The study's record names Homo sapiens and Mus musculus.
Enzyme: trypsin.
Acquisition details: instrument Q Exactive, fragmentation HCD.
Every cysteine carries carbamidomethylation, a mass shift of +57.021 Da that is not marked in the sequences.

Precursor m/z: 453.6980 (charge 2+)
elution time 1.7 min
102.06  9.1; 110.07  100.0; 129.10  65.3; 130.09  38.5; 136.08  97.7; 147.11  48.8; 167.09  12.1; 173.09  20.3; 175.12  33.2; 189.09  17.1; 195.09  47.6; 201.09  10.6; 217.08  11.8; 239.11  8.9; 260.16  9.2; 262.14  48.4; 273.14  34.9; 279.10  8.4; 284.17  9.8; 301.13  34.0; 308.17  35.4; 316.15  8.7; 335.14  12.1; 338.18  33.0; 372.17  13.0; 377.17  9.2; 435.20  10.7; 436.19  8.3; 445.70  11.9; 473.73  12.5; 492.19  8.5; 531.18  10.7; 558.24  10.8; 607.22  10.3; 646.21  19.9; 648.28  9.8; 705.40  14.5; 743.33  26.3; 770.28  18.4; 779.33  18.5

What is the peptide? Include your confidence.
YGQNCHK (95%)

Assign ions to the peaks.
y1 (147.11) | y2 (284.17) | y4 (558.24) | y6 (743.33) | y6(2+) (372.17) | y1-H2O (129.10) | y1-NH3 (130.09) | y5-NH3(2+) (335.14) | H immonium (110.07) | Y immonium (136.08)

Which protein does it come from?
Protein phosphatase 1G (PPM1G, O15355, Homo sapiens), residues 160 to 166.

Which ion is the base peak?
m/z 110.07 = H immonium; the immonium ion of histidine.

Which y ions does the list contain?
y1, y2, y4 and y6.